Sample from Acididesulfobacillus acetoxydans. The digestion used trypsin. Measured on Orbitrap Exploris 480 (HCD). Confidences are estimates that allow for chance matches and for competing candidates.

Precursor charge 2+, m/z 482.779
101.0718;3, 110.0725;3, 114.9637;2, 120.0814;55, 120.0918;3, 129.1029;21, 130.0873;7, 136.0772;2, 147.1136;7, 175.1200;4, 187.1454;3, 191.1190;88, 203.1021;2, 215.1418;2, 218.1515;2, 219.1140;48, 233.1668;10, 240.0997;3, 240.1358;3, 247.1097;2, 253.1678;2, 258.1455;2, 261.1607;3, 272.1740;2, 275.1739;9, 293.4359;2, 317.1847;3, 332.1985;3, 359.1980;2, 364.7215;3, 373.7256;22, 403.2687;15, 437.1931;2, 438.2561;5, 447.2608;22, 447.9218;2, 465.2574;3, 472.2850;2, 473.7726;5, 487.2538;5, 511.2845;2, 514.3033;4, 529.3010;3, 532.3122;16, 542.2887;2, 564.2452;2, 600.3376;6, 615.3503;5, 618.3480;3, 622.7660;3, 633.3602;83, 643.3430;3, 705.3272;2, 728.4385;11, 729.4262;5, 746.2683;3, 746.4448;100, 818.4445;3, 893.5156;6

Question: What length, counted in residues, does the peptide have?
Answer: Residue count: 9.

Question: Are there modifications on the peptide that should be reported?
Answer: Nope.

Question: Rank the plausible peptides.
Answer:
  AFLTEKGAK (confidence 99%)

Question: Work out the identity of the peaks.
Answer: y1+ at 147.1136; y2+ at 218.1515; y3+ at 275.1739; y4+ at 403.2687; y5+ at 532.3122; y6+ at 633.3602; y6++ at 317.1847; y7+ at 746.4448; y7++ at 373.7256; y8+ at 893.5156; y8++ at 447.2608; b2+ at 219.1140; b3+ at 332.1985; b8+ at 818.4445; y1-H2O+ at 129.1029; y1-NH3+ at 130.0873; y3-NH3+ at 258.1455; y5-H2O+ at 514.3033; y6-H2O+ at 615.3503; y7-H2O+ at 728.4385; y7-H2O++ at 364.7215; y8-H2O++ at 438.2561; a2+ at 191.1190; p-H2O++ at 473.7726; int. LT-CO at 187.1454; int. LT at 215.1418; int. FL-CO at 233.1668; int. FL at 261.1607; immonium F at 120.0814

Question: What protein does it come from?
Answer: Pyruvate kinase (DEACI_3679, A0A8S0XCV2), residues 74 to 82 (other genes whose proteins hold it: 1).